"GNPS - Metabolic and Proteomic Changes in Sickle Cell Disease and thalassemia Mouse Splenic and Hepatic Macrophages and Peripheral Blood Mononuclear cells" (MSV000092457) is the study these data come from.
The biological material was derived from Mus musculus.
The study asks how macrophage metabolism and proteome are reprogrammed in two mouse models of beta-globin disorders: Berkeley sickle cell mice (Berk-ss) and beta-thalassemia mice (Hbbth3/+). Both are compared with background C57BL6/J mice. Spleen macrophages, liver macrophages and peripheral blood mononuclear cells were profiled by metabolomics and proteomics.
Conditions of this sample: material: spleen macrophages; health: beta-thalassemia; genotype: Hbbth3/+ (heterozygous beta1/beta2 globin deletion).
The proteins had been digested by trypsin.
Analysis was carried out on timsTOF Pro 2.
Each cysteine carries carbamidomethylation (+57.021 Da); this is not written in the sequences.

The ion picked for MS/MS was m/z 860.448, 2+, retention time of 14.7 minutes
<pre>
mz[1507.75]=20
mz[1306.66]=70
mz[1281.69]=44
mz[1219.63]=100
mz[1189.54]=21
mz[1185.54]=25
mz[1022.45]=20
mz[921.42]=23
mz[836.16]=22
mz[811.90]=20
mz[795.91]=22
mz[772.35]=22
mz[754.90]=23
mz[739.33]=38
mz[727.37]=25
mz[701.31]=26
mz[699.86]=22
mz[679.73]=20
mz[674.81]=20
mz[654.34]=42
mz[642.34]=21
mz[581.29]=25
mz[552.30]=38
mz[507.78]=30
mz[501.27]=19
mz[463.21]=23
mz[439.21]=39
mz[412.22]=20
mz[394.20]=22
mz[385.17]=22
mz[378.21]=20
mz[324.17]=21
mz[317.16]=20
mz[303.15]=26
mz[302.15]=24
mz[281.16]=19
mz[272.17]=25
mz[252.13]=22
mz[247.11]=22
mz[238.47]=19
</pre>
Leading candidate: VNSLSPADKQQIYEK, probability 90%
PTMs: none; Molecular formula: C75H122N20O26; Theoretical neutral mass: 1718.8839 Da; Share of listed intensity explained: 32%; Bond coverage: 4 of 14; Species: Mus musculus
Ion assignments: 412.22 [internal PADK]; 439.21 [y3]; 501.27 [b5]; 552.30 [y4]; 581.29 [b6-NH3]; 1219.63 [y10]; 1281.69 [b12]; 1306.66 [y11]